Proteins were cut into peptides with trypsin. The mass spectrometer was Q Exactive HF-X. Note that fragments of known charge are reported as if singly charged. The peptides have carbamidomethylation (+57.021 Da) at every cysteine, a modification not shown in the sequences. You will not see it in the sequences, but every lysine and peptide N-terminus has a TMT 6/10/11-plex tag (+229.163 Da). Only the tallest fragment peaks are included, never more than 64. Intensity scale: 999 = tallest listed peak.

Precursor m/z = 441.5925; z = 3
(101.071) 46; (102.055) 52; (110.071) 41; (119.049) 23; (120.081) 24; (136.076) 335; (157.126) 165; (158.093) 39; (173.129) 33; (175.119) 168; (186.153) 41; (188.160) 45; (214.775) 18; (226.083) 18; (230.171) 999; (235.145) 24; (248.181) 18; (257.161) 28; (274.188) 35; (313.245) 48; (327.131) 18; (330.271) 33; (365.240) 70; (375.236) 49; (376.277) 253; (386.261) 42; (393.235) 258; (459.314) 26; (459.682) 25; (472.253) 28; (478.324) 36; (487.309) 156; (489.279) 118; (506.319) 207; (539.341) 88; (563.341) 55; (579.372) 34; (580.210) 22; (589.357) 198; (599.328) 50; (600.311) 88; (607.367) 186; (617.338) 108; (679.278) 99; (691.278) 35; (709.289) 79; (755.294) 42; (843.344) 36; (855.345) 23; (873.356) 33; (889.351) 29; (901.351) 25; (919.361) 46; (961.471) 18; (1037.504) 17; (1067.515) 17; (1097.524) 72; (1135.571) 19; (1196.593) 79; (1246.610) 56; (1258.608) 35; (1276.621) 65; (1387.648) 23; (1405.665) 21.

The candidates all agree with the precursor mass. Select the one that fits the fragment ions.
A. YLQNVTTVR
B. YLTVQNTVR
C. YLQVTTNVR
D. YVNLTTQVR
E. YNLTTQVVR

YLTVQNTVR, choice B. Matched b and y ions stand at 5 for A, 8 for B, 5 for C, 3 for D and 3 for E.

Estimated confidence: firm, 99%
Peak labels:
mz,ion
230.171,intact tag
136.076,immonium Y
393.235,b1
506.319,b2
589.357,b3-H2O
607.367,b3
175.119,y1
489.279,y4
617.338,y5
600.311,y5-NH3
365.240,a1
599.328,y5-H2O
375.236,y3
101.071,immonium Q
158.093,y1-NH3
478.324,a2
274.188,y2
579.372,a3
472.253,y4-NH3
257.161,y2-NH3